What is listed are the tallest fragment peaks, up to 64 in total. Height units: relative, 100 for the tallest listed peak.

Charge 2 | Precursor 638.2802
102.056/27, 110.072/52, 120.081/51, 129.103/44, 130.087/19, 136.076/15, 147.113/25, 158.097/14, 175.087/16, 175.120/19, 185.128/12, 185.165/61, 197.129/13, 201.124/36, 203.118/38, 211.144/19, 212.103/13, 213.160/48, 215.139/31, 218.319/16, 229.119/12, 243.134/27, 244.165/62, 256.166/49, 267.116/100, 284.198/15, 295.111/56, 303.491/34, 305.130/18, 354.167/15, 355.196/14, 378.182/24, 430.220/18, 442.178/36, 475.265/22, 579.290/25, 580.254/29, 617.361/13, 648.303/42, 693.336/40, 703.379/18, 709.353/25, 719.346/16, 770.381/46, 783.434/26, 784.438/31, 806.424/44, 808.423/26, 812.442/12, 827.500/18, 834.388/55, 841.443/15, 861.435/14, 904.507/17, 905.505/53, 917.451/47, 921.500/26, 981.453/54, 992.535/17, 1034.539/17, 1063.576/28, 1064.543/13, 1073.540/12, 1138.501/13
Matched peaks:
147.113	y1
244.165	y2
648.303	y5
834.388	y6
981.453	y7
295.111	b2
442.178	b3
129.103	y1-H2O
130.087	y1-NH3
355.196	y3-H2O
770.381	y6-CH4SO
917.451	y7-CH4SO
378.182	b3-CH4SO
267.116	a2
102.056	imm(E)
120.081	imm(F)
Peptide call: M[Oxidation]FFWM[Oxidation]QEPK
Estimated probability: 0.99
Modifications: oxidation on M1 and oxidation on M5; Precursor mass error: -0.4 ppm; Matched intensity: 38%; Cleavages seen: 5 of 8; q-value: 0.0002; Protein match: Proteasomal ubiquitin receptor ADRM1 homolog (Rpn13, Q7K2G1); Protein positions: 99-107; Neutral mass: 1274.546 Da; Residues whose order the peaks leave open: M1-F2, M5-E7

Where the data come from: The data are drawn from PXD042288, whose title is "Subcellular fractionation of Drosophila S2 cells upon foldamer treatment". Sample organism: Drosophila melanogaster. Sample details: material: cultured cells; medium: Schneider's Drosophila medium; time: 48 h. Cleaved with trypsin. Acquisition details: instrument Q Exactive HF, fragmentation HCD.